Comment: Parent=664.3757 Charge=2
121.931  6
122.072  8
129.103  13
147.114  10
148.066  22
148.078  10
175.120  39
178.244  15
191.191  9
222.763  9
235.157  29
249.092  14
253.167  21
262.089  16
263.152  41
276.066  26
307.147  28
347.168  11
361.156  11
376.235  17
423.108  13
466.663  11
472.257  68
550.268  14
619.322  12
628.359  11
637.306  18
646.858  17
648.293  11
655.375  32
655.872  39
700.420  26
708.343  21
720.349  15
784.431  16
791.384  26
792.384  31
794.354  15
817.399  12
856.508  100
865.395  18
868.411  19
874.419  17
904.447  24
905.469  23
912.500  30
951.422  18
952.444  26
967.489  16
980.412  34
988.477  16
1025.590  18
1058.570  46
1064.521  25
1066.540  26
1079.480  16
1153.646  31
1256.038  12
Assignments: y1 = 175.120; y6 = 700.420; y8 = 856.508; y10 = 1058.570; b4 = 472.257; b9 = 912.500; b10 = 1025.590; b11 = 1153.646; b2-NH3 = 253.167; precursor-H2O 2+ = 655.375; precursor-NH3 2+ = 655.872
Top candidate: LRSDGVGVQLQR - high, 99%
Formula: C55H98N20O18
Monoisotopic mass: 1326.7368 Da
Backbone bonds with an ion: 6 of 11
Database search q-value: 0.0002
Protein match: Large ribosomal subunit protein uL16 (rpl-10L, Q09533)
Residues: 190-201
Organism: Caenorhabditis elegans
Neutral mass: 1326.737 Da
Residues the ladder does not order: L1-R2, S3-D4, G5-V6, G7-Q9

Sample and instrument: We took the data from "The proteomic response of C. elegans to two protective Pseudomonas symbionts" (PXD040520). Biological source: Caenorhabditis elegans. Sample details: material: whole body; genotype: wild type; treatment: Pseudomonas lurida MYb11; time: 12 h post L4 (young adult); medium: peptone-free medium plates. Proteins were digested with trypsin. Fragmentation was carried out by HCD, with Orbitrap Fusion Lumos as the instrument.